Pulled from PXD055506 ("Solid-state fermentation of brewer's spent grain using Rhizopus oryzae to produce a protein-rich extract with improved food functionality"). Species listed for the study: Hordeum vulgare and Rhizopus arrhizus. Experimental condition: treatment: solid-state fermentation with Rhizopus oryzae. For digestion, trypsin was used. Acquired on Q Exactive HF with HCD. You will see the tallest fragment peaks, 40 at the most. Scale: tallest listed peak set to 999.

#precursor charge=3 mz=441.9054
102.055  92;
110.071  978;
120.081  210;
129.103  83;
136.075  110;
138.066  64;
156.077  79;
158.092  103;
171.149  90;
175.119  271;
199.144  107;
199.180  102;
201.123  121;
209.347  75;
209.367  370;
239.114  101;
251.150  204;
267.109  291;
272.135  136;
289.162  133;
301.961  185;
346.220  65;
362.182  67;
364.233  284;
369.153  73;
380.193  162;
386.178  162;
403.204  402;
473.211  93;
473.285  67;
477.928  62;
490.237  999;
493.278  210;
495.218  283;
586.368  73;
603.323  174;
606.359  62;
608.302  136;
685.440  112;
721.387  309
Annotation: 490.24 [y4]; 110.07 [imm(H)]; 403.20 [y3]; 721.39 [b6]; 267.11 [internal-HE]; 364.23 [b3]; 495.22 [internal-HELD]; 175.12 [y1]; 493.28 [b4]; 251.15 [internal-LH]; 603.32 [y5]; 380.19 [internal-LHE]; 386.18 [y3-NH3]; 272.14 [y2-NH3]; 289.16 [y2]; 201.12 [internal-LS]; 158.09 [y1-NH3]; 199.18 [a2]; 239.11 [internal-HE-CO]; 473.21 [y4-NH3]; 102.06 [imm(E)]; 362.18 [internal-LHE-H2O]; 346.22 [b3-H2O]; 606.36 [b5]
Hits:
- LLHELDLSNNR: 0.95
Modified residues: none | Monoisotopic mass: 1322.6943 Da | Matched intensity: 75% | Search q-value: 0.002 | Measured neutral mass: 1322.694 Da | Order not shown by the fragments: L1-H3